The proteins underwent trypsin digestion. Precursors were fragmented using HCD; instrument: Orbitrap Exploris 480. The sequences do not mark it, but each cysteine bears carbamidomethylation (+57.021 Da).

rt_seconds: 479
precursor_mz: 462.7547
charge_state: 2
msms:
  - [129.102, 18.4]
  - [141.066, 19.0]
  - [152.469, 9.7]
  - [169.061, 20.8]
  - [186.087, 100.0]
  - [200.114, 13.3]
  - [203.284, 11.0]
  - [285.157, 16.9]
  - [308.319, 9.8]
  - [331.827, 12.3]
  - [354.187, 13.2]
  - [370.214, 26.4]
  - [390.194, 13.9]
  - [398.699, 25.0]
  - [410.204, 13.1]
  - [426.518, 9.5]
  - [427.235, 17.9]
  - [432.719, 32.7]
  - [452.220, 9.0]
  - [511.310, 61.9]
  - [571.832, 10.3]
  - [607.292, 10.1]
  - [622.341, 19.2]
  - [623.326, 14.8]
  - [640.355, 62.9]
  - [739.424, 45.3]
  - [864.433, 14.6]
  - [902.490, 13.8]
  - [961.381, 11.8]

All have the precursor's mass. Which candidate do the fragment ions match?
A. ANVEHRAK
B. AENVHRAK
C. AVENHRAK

Candidate A, ANVEHRAK. In terms of matched b and y ions, the counts are 8 for A, 3 for B and 3 for C.

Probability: 99%
Assigned peaks:
129.102  y1-H2O+
169.061  b2-NH3+
186.087  b2+
285.157  b3+
354.187  b6++
370.214  y6++
427.235  y7++
511.310  y4+
622.341  y5-H2O+
623.326  y5-NH3+
640.355  y5+
739.424  y6+